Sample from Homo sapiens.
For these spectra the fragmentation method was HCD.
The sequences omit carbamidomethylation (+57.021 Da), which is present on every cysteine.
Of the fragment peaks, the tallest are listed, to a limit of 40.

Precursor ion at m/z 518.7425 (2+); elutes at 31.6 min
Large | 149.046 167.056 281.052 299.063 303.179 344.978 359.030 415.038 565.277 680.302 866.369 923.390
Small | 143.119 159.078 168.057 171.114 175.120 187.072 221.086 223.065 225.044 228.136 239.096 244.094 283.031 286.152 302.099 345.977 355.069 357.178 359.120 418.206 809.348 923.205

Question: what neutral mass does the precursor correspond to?
Mass (neutral) 1035.470 Da, computed as (m/z − 1.00728) × 2.

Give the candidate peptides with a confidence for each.
LGGEDFDQR
Match confidence: 0.99

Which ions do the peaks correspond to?
143.119: a2
171.114: b2
175.120: y1
228.136: b3
244.094: int(GGE)
286.152: y2-17
302.099: int(GED)
303.179: y2
357.178: b4
359.120: int(GGED)
418.206: y3
565.277: y4
680.302: y5
809.348: y6
866.369: y7
923.390: y8

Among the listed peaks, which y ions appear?
y1, y2, y3, y4, y5, y6, y7 and y8.

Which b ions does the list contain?
b2, b3 and b4.